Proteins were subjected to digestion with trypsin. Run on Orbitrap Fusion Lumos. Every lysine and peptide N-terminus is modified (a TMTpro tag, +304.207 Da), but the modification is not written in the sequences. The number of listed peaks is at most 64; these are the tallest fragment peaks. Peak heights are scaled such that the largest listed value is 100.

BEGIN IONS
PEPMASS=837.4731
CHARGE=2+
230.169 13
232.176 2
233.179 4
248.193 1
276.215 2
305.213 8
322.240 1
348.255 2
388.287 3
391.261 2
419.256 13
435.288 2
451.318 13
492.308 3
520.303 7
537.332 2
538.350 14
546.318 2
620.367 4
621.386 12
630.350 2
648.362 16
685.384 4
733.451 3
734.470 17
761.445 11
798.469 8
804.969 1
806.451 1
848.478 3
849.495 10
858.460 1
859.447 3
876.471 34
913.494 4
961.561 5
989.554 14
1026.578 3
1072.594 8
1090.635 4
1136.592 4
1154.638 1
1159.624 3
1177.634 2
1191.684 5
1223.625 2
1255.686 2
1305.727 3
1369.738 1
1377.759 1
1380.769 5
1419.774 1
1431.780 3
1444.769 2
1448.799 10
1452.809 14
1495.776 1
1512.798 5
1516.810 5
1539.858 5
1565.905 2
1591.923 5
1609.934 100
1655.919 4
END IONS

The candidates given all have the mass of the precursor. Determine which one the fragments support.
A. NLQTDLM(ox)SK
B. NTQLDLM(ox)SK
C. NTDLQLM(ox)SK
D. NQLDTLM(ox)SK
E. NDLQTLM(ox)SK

NTQLDLM(ox)SK, listed as B. b and y ions matched to peaks: 12 for A, 16 for B, 12 for C, 10 for D and 10 for E.

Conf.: 0.99
Fragment assignments:
* 451.318 = y1
* 538.350 = y2
* 685.384 = y3
* 798.469 = y4
* 913.494 = y5
* 1026.578 = y6
* 1154.638 = y7
* 1255.686 = y8
* 419.256 = b1
* 520.303 = b2
* 648.362 = b3
* 761.445 = b4
* 876.471 = b5
* 989.554 = b6
* 1136.592 = b7
* 1223.625 = b8
* 621.386 = y3-CH4SO
* 734.470 = y4-CH4SO
* 849.495 = y5-CH4SO
* 1090.635 = y7-CH4SO
* 1191.684 = y8-CH4SO
* 630.350 = b3-H2O
* 858.460 = b5-H2O
* 859.447 = b5-NH3
* 1072.594 = b7-CH4SO
* 1159.624 = b8-CH4SO
* 391.261 = a1
* 492.308 = a2
* 620.367 = a3
* 733.451 = a4
* 848.478 = a5
* 961.561 = a6
* 305.213 = intact tag